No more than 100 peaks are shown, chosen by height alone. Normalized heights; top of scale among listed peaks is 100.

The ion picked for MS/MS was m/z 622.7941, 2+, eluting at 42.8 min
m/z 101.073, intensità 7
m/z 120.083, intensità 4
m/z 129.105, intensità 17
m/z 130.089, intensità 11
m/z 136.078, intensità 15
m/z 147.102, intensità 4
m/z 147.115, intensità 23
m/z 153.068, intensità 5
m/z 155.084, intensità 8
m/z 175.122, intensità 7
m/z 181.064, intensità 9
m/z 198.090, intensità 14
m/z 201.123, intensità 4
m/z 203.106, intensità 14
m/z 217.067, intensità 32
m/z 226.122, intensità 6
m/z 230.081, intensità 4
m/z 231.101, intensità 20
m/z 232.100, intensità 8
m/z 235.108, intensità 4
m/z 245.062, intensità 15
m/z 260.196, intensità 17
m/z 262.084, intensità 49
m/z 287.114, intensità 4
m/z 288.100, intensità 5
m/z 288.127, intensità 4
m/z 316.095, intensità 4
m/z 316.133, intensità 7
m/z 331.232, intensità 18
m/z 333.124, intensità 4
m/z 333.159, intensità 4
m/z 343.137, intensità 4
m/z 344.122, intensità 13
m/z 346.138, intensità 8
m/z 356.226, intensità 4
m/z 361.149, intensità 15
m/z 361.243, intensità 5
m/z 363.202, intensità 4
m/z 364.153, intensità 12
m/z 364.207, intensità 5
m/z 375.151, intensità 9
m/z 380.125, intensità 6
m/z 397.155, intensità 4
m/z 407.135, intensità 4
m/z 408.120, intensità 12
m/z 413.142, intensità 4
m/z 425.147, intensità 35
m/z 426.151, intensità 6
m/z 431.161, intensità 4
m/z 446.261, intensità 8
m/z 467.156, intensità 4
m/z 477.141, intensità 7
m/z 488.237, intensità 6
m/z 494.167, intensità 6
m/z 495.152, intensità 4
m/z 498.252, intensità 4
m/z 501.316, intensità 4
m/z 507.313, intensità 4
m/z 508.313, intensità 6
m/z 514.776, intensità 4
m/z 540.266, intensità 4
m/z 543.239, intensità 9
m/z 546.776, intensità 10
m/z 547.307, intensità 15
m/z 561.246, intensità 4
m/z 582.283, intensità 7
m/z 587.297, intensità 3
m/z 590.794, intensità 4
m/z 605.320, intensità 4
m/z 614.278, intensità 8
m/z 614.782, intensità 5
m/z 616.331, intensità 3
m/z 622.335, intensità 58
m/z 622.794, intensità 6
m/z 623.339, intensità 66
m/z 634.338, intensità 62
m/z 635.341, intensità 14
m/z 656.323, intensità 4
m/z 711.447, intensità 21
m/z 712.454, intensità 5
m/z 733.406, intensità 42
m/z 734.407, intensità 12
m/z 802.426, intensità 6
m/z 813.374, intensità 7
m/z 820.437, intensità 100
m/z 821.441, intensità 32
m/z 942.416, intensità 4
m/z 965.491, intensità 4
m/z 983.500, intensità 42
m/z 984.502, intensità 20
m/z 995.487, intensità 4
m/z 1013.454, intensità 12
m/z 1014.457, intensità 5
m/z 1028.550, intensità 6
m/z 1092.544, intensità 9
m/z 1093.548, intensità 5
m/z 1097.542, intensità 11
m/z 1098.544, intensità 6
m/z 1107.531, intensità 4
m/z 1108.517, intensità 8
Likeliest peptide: M(+15.99)NYSVSTDALK (confident, 99%)
Formula: C52H85N13O20S | Calculated monoisotopic mass: 1243.5755 Da | Matched intensity: 48% | Cleavages seen: 9 of 10 | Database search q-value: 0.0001 | Protein match: Oxidoreductase, short-chain dehydrogenase/reductase family (VC_1059, Q9KT46) | Protein's organism: Vibrio cholerae | Precursor neutral mass: 1243.574 Da | Residues whose order the peaks leave open: L10-K11
Ion assignments:
ion	m/z
y2	260.196
y3	331.232
y4	446.261
y5	547.307
y6	634.338
y7	733.406
y8	820.437
y9	983.500
y10	1097.542
b2	262.084
b3	425.147
y6-H2O	616.331
y8-H2O	802.426
y9-H2O	965.491
y10-H2O^2	540.266
b3-CH4SO	361.149
b3-H2O	407.135
b3-NH3	408.120
b4-H2O	494.167
b4-NH3	495.152
a3	397.155
p-CH4SO^2	590.794
p-NH3^2	614.278
p^2	622.794
internal-STDA	375.151
b3 13C	426.151
p-NH3^2 13C	614.782
y6 13C	635.341
y7 13C	734.407
y8 13C	821.441
y9 13C	984.502
y10 13C	1098.544

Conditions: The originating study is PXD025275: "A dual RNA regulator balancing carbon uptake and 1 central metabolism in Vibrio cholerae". The sample was obtained from Vibrio cholerae O1 biovar El Tor str. N16961. Experimental condition: material: cell lysate immunoprecipitate; genotype: wild type with SPA-tagged vcdP over-expression plasmid; treatment: anti-FLAG pull-down; medium: LB; time: mid-log phase. Enzyme used for proteolysis: trypsin. MS/MS on Q Exactive Plus, fragmentation by HCD.